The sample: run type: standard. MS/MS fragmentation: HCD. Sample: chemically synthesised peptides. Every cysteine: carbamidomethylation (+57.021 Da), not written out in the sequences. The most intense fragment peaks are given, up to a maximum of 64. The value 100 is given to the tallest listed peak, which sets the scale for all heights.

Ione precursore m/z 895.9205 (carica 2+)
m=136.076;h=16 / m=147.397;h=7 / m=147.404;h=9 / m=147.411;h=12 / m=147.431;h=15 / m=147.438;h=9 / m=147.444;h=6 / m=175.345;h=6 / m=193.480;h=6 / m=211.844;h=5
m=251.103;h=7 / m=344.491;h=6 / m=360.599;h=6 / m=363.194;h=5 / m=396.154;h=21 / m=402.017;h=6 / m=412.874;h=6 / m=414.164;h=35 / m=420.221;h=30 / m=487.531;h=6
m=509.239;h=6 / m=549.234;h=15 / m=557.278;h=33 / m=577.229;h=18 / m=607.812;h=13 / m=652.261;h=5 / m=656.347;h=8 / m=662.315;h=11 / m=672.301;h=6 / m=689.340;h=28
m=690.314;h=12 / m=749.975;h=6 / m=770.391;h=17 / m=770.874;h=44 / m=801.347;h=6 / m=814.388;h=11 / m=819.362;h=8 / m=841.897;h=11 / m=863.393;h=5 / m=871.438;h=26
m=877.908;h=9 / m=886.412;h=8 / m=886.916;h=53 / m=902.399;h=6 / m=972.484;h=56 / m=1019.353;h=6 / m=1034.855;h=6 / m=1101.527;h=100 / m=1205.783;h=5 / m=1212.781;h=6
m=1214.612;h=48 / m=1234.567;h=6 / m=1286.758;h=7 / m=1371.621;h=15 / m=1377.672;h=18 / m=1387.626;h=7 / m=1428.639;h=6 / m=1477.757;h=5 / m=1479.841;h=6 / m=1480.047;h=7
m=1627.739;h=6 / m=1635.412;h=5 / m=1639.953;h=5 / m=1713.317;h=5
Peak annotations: immonium Y 136.076 | b2 251.103 | b3-H2O 396.154 | b3 414.164 | y4 420.221 | a4 549.234 | y5 557.278 | b4 577.229 | y11(2+) 607.812 | y6 656.347 | a5 662.315 | b5-H2O 672.301 | y12(2+) 689.340 | b5 690.314 | y7 770.391 | y13(2+) 770.874 | b6-H2O 801.347 | y14(2+) 814.388 | b6 819.362 | y8 871.438 | precursor-H2O(2+) 886.916 | b7-H2O 902.399 | y9 972.484 | y10 1101.527 | y11 1214.612 | b10 1234.567 | b11 1371.621 | y12 1377.672 | b12 1428.639
Proposed peptide: YSYYIETTNVHGSTR
Estimated confidence: high, 99%
PTMs: none | Calculated mass: 1789.8271 Da | Precursor error: -0.4 ppm | Matched intensity: 74% | Neutral mass: 1789.826 Da | Residues whose order the peaks leave open: S13-R15